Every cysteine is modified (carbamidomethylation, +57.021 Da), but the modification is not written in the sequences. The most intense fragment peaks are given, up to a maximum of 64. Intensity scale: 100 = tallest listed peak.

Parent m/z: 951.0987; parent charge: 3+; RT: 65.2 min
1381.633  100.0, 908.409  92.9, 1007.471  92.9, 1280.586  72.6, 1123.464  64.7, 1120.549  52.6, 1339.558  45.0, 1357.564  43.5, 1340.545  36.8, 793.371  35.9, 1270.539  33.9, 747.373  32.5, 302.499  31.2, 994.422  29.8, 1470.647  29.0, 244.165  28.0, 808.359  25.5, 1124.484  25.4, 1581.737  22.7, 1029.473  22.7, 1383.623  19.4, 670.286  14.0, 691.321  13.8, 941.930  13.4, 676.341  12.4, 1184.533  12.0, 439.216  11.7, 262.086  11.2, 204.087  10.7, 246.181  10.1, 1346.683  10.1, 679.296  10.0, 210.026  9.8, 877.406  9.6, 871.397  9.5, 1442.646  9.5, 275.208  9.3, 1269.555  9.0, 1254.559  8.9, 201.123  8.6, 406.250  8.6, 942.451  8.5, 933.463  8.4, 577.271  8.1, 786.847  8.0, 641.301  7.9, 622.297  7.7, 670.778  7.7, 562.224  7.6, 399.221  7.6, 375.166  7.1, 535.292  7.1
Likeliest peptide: ADVQAHGEGQ[Deamidated]EFSITCLVDEEEMKK [0.95]
Molecular formula: C119H187N31O46S2
Explained intensity: 72%
Bond coverage: 15 of 24
Residues the ladder does not order: A1-H6, G7-E8, G9-Q10
Ions assigned: internal SI = 201.123 | internal TC = 262.086 | y2 = 275.208 | y3 = 406.250 | y4 = 535.292 | b6 = 622.297 | b13-H2O++ = 670.286 | b13-NH3++ = 670.778 | b13++ = 679.296 | y11++ = 691.321 | y6 = 793.371 | b8 = 808.359 | y7 = 908.409 | b10 = 994.422 | y8 = 1007.471 | y9 = 1120.549 | b11 = 1123.464 | b12 = 1270.539 | y10 = 1280.586 | b13-H2O = 1339.558 | b13-NH3 = 1340.545 | b13 = 1357.564 | y11 = 1381.633 | a14 = 1442.646 | b14 = 1470.647 | y13 = 1581.737

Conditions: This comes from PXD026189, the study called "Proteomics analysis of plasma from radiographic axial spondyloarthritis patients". Biological source: Homo sapiens. Experimental condition: material: depleted plasma; treatment: adalimumab; clinical group: axial spondyloarthritis, responder. For digestion, trypsin was used. Run on Q Exactive HF.